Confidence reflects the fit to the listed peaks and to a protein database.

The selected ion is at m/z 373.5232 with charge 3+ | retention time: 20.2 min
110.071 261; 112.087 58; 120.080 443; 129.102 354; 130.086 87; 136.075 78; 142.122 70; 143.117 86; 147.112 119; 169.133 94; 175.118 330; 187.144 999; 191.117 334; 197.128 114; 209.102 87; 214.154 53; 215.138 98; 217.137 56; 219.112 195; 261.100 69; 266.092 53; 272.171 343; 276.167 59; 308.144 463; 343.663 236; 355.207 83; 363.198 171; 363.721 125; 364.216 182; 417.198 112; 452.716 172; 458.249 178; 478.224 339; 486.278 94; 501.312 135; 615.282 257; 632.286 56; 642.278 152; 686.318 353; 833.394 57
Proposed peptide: TIAFAHDSTR 0.99
Modified residues: none | Formula: C48H75N15O16 | Calculated mass: 1117.5516 Da | Error: -3.4 ppm | Intensity explained: 68% | Cleavages seen: 8 of 9 | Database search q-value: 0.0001 | Taxon: Homo sapiens | Residues whose order the peaks leave open: T1-I2
Ions assigned:
110.071 261 <immonium H>; 112.087 58 <immonium R-17>; 120.080 443 <immonium F>; 129.102 354 <unassigned>; 130.086 87 <unassigned>; 136.075 78 <unassigned>; 142.122 70 <unassigned>; 143.117 86 <unassigned>; 147.112 119 <unassigned>; 169.133 94 <unassigned>; 175.118 330 <y1>; 187.144 999 <a2>; 191.117 334 <internal AF-28>; 197.128 114 <b2-18>; 209.102 87 <internal AH>; 214.154 53 <unassigned>; 215.138 98 <b2>; 217.137 56 <unassigned>; 219.112 195 <internal AF>; 261.100 69 <unassigned>; 266.092 53 <unassigned>; 272.171 343 <unassigned>; 276.167 59 <y2>; 308.144 463 <y5^2>; 343.663 236 <y6^2>; 355.207 83 <unassigned>; 363.198 171 <y3>; 363.721 125 <unassigned>; 364.216 182 <unassigned>; 417.198 112 <y7^2>; 452.716 172 <y8^2>; 458.249 178 <unassigned>; 478.224 339 <y4>; 486.278 94 <unassigned>; 501.312 135 <unassigned>; 615.282 257 <y5>; 632.286 56 <unassigned>; 642.278 152 <unassigned>; 686.318 353 <y6>; 833.394 57 <y7>

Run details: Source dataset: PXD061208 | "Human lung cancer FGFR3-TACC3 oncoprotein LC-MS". The analysed material came from Homo sapiens. Sample details: strain: A549; material: cell lysate immunoprecipitate; genotype: FGFR3 overexpression; extract: anti-FLAG immunoprecipitation. The proteins had been digested by trypsin. Instrument: Orbitrap Exploris 480; fragmentation: HCD.